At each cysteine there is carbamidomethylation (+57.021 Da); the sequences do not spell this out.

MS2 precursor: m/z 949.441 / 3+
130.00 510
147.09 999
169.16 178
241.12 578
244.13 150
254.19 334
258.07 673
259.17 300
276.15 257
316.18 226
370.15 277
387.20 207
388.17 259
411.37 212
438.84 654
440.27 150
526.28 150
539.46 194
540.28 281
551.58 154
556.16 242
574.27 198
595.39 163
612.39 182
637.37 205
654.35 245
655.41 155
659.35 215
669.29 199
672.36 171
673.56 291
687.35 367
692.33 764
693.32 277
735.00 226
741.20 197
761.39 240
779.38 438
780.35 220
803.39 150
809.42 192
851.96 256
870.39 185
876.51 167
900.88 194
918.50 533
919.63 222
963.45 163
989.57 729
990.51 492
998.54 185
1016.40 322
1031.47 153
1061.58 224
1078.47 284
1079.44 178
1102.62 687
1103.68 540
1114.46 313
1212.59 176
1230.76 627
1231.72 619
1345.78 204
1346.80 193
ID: HPTPGSSDPLIQPSSPAVCPEPPSS(ph)PK [probable, 85%]; alternatively HPTPGSSDPLIQPSSPAVCPEPPS(ph)SPK [outside chance, 15%]
Mods: phosphorylation on S25
Molecular formula: C120H189N32O44PS
Calculated mass: 2845.2994 Da
Explained intensity: 48%
Backbone bonds with an ion: 12 of 26
Protein: Microtubule-associated protein tau (MAPT, P10636)
Residues: 414-440
Taxon: Homo sapiens
Order not shown by the fragments: H1-D8, P13-S15, P16-V18, P20-E21, P23-S25
Peak labels, assuming the first:
130.00 510 unknown
147.09 999 y1
169.16 178 unknown
241.12 578 unknown
244.13 150 y2
254.19 334 unknown
258.07 673 unknown
259.17 300 unknown
276.15 257 unknown
316.18 226 unknown
370.15 277 unknown
387.20 207 unknown
388.17 259 unknown
411.37 212 y3 or y7(2+)
438.84 654 b9(2+)
440.27 150 unknown
526.28 150 unknown
539.46 194 unknown
540.28 281 unknown
551.58 154 unknown
556.16 242 unknown
574.27 198 unknown
595.39 163 y5
612.39 182 unknown
637.37 205 unknown
654.35 245 unknown
655.41 155 unknown
659.35 215 unknown
669.29 199 unknown
672.36 171 unknown
673.56 291 y12(2+)
687.35 367 unknown
692.33 764 y6
693.32 277 y6 13C
735.00 226 unknown
741.20 197 unknown
761.39 240 b8-H2O
779.38 438 b8
780.35 220 b8 13C
803.39 150 y7-H2O
809.42 192 unknown
851.96 256 unknown
870.39 185 unknown
876.51 167 unknown
900.88 194 unknown
918.50 533 y8
919.63 222 y8 13C
963.45 163 unknown
989.57 729 b10
990.51 492 b10 13C
998.54 185 unknown
1016.40 322 unknown
1031.47 153 unknown
1061.58 224 unknown
1078.47 284 y9
1079.44 178 y9 13C
1102.62 687 b11
1103.68 540 b11 13C
1114.46 313 unknown
1212.59 176 b12-H2O
1230.76 627 b12
1231.72 619 unknown
1345.78 204 y12
1346.80 193 y12 13C

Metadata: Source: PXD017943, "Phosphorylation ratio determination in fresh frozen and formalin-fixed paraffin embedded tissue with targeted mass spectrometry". The sample was taken from Homo sapiens. Instrument | Orbitrap Fusion Lumos. Fragment m/z values are accurate only to about 0.5.